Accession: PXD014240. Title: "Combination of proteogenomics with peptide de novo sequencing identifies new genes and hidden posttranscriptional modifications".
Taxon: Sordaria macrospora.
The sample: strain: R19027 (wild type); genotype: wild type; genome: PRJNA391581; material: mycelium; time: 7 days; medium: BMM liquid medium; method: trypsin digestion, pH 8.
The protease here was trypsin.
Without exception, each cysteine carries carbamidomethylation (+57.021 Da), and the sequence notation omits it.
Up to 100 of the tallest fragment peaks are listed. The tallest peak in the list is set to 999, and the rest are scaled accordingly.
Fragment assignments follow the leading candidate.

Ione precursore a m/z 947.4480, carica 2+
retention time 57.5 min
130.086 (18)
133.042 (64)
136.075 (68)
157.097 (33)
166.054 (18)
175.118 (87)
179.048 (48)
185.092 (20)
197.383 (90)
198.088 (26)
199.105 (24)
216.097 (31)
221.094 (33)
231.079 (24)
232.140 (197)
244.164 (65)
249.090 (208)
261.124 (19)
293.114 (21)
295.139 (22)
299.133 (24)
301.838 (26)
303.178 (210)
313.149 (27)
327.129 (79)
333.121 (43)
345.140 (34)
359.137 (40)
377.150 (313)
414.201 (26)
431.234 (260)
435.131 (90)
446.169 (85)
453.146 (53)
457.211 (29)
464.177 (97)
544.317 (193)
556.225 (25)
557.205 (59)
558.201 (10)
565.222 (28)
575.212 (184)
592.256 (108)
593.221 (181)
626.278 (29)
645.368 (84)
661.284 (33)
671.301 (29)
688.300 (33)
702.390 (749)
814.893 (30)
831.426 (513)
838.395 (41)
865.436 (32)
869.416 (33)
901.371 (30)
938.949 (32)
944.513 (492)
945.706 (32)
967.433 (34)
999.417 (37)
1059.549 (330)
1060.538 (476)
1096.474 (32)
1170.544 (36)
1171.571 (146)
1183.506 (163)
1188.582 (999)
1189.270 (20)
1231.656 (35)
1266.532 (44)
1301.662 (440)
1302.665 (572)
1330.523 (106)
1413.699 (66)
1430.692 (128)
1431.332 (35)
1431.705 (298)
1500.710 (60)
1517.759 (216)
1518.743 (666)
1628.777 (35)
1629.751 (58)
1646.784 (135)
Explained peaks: y1 = 175.12, b2-CH4SO = 185.09, int QS-H2O = 198.09, int QS = 216.10, a2 = 221.09, b2-H2O = 231.08, y2 = 232.14, b2 = 249.09, y3 = 303.18, b3-CH4SO = 313.15, int QSE-H2O = 327.13, int QSE = 345.14, b3-H2O = 359.14, b3 = 377.15, y4-NH3 = 414.20, y4 = 431.23, b4-H2O = 446.17, b4 = 464.18, y5 = 544.32, a5 = 565.22, b5-H2O = 575.21, b5 = 593.22, y6 = 645.37, b6-H2O = 688.30, y7 = 702.39, y15-NH3^2+ = 814.89, y8 = 831.43, prec-NH3^2+ = 938.95, y9 = 944.51, y10 = 1059.55, y11-NH3 = 1171.57, y11 = 1188.58, y12 = 1301.66, y12 M+1 = 1302.67, y13-NH3 = 1413.70, y13 = 1430.69, y14-NH3 = 1500.71, y14 = 1517.76, y15-NH3 = 1628.78
Possible sequences:
1. M(ox)TQSEIEDLEGTLQAGR, probability 99%
Mods: oxidation on M1 | Formula: C76H128N22O32S | Precursor mass error: +1.5 ppm | Intensity explained: 68% | Backbone bonds with an ion: 15 of 16 | Measured neutral mass: 1892.881 Da